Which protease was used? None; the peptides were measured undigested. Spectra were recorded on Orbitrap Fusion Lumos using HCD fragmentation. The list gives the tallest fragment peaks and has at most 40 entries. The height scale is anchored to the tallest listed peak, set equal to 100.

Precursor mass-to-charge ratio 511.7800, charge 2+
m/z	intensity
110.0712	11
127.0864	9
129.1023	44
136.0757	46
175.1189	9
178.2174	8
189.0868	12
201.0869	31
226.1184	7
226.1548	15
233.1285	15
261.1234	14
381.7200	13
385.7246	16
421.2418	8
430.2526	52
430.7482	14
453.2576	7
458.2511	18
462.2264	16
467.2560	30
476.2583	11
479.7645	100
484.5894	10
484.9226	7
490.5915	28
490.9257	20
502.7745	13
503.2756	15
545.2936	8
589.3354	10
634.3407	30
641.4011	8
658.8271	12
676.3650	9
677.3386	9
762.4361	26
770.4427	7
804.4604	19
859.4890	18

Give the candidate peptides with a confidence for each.
YPKSLSKEA (prob. 99%)

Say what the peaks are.
Imm-Y at 136.0757; y2-H2O at 201.0869; internal-PK at 226.1548; a2 at 233.1285; b2 at 261.1234; y7 2+ at 381.7200; y8-H2O 2+ at 421.2418; y8 2+ at 430.2526; b8-H2O 2+ at 458.2511; b8 2+ at 467.2560; parent-H2O 2+ at 502.7745; parent-H2O 2+ iso1 at 503.2756; b5 at 589.3354; y6 at 634.3407; internal-PKSLSK at 641.4011; b6 at 676.3650; y7 at 762.4361; b7 at 804.4604; y8 at 859.4890